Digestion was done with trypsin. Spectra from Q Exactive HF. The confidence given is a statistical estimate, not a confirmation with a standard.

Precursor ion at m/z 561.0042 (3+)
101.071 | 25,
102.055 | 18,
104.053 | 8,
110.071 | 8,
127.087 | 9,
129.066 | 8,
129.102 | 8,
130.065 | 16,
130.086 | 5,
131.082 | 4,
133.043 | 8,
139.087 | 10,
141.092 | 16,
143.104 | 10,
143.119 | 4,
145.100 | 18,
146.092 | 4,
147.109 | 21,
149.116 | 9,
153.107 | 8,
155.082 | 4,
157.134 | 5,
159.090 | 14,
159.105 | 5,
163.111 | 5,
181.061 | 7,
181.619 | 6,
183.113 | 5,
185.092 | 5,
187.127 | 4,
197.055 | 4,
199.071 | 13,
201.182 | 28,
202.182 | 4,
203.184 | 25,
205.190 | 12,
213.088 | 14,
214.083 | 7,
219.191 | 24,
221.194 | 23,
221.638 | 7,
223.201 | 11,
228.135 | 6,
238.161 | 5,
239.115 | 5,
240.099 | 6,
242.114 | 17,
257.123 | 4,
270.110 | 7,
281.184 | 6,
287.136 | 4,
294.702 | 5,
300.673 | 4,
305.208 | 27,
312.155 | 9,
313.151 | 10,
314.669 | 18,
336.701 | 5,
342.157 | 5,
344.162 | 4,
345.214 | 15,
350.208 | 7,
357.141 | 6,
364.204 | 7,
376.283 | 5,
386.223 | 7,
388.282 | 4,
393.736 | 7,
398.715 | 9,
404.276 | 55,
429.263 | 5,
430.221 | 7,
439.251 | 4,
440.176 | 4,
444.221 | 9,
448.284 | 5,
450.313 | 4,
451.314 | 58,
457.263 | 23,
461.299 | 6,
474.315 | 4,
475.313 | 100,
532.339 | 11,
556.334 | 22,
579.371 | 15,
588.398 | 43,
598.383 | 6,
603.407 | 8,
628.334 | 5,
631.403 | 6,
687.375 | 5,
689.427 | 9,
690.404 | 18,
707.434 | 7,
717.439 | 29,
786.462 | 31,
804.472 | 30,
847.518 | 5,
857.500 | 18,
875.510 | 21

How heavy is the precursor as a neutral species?
The calculation (m/z − 1.00728) × 3 returns 1679.991 Da.

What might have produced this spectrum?
* [+304.2054]-VAIESAVQQK[+304.2054] 99%

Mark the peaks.
ion	m/z
b(2)	475.313
y(1)	451.314
b(1)	404.276
b(3)	588.398
b(5)-H2O	786.462
b(5)	804.472
b(4)	717.439
cleaved tag	305.208
imm. Q	101.071
b(6)	875.510
imm. E	102.055
b(6)-H2O	857.500
y(3)-NH3	690.404
y(2)	579.371
y(3)	707.434
a(1)	376.283
a(6)	847.518

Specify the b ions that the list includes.
b1, b2, b3, b4, b5 and b6.

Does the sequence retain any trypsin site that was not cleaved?
No.

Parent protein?
AT-rich interactive domain-containing protein 2 (ARID2, A0A452E5U1), residues 1568 to 1577.